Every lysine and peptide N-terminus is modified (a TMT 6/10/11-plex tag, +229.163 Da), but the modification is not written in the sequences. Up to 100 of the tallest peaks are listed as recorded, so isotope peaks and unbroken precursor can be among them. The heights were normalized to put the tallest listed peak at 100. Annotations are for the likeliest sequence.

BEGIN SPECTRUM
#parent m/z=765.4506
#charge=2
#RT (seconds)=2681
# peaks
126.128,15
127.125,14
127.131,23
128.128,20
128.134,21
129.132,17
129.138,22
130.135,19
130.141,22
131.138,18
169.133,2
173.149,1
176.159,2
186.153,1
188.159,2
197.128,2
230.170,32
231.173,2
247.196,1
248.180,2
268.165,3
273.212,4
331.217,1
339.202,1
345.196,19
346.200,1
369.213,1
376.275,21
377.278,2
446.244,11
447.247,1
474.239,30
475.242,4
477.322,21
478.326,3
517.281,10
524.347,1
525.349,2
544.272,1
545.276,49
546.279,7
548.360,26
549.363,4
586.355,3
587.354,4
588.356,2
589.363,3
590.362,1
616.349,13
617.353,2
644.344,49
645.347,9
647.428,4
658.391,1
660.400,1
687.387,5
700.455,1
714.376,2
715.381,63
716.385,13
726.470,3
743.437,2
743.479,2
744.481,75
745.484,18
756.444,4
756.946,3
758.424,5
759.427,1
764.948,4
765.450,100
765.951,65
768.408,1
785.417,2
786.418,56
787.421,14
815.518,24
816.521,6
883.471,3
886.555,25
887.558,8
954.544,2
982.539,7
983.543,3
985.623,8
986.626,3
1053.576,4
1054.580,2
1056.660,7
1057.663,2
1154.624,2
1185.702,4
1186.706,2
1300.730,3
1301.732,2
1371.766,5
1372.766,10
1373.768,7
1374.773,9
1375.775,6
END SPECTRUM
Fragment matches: 126.128 -> tag reporter, 127.125 -> tag reporter, 127.131 -> tag reporter, 128.128 -> tag reporter, 128.134 -> tag reporter, 129.132 -> tag reporter, 129.138 -> tag reporter, 130.135 -> tag reporter, 130.141 -> tag reporter, 131.138 -> tag reporter, 169.133 -> int(PV-CO), 197.128 -> int(PV), 230.170 -> cleaved tag, 231.173 -> cleaved tag isotope, 268.165 -> int(APV), 339.202 -> int(VAAP), 345.196 -> b1, 346.200 -> b1 isotope, 369.213 -> int(PVAT), 376.275 -> y1, 377.278 -> y1 isotope, 446.244 -> a2, 447.247 -> a2 isotope, 474.239 -> b2, 475.242 -> b2 isotope, 477.322 -> y2, 478.326 -> y2 isotope, 517.281 -> a3, 545.276 -> b3, 546.279 -> b3 isotope, 548.360 -> y3, 549.363 -> y3 isotope, 616.349 -> a4, 617.353 -> a4 isotope, 644.344 -> b4, 645.347 -> b4 isotope, 647.428 -> y4, 687.387 -> a5, 715.381 -> b5, 716.385 -> b5 isotope, 726.470 -> y5-H2O, 744.481 -> y5, 745.484 -> y5 isotope, 756.444 -> p-H2O^2, 756.946 -> p-H2O^2 isotope, 758.424 -> a6, 759.427 -> a6 isotope, 765.450 -> p^2, 765.951 -> p^2 isotope, 768.408 -> b6-H2O, 786.418 -> b6, 787.421 -> b6 isotope, 815.518 -> y6, 816.521 -> y6 isotope, 883.471 -> b7, 886.555 -> y7, 887.558 -> y7 isotope, 954.544 -> a8, 982.539 -> b8, 983.543 -> b8 isotope, 985.623 -> y8, 986.626 -> y8 isotope, 1053.576 -> b9, 1054.580 -> b9 isotope, 1056.660 -> y9, 1057.663 -> y9 isotope, 1154.624 -> b10, 1185.702 -> y10, 1186.706 -> y10 isotope
Candidates, best first:
* DEAVAAPVATK: very strong
PTMs: only the fixed ones; Calculated monoisotopic mass: 1528.8867 Da; Explained intensity: 92%; Protein match: Failed axon connections (fax, Q95RI5); Protein positions: 75-85; Species: Drosophila melanogaster; Precursor neutral mass: 1528.887 Da

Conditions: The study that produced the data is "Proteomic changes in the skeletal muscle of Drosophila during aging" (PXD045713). Biological source: Drosophila melanogaster. The sample: run type: fraction series; strain: w1118; material: thorax (skeletal muscle), male; mixed conditions: age 1 week and 8 weeks; fraction: 5. Protease for the digest: trypsin. Instrument: Orbitrap Fusion, HCD.